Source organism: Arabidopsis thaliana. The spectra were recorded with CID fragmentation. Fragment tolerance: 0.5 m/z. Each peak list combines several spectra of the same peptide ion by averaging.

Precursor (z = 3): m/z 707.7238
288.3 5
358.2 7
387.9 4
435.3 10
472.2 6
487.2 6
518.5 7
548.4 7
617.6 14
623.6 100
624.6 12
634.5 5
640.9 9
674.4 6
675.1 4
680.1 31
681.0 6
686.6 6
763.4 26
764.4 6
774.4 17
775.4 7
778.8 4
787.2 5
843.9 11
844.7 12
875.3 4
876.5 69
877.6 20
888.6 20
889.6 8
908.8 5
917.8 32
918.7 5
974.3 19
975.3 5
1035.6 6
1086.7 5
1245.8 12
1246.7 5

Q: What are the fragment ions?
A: 288.3 -> y2, 387.9 -> y6++, 435.3 -> y3, 518.5 -> y8++, 548.4 -> y4, 617.6 -> b8++, 623.6 -> y10++, 634.5 -> b3, 674.4 -> b9++, 680.1 -> y11++, 763.4 -> b4, 764.4 -> b4 iso1, 774.4 -> y6, 775.4 -> y6 iso1, 843.9 -> b12++, 844.7 -> y14++, 876.5 -> b5, 877.6 -> b5 iso1, 888.6 -> y7, 889.6 -> y7 iso1, 917.8 -> b13++, 974.3 -> b14++, 1035.6 -> y8, 1086.7 -> b7, 1245.8 -> y10, 1246.7 -> y10 iso1

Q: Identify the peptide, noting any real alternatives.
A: [iTRAQ8plex]-ESIELPLM[Oxidation]NPELFLR (prob. 0.99)

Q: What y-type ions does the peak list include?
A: y2, y3, y4, y6, y7, y8, y10, y11 and y14.

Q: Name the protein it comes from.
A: 26S proteasome regulatory subunit 10B homolog A (RPT4A, Q9SEI3), residues 153 to 167 (other genes whose proteins hold it: 1).

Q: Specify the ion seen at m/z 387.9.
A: mz=387.9; ion=y6++; description=the last 6 residues (PELFLR), charge 2+

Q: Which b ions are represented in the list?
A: b3, b4, b5, b7, b8, b9, b12, b13 and b14.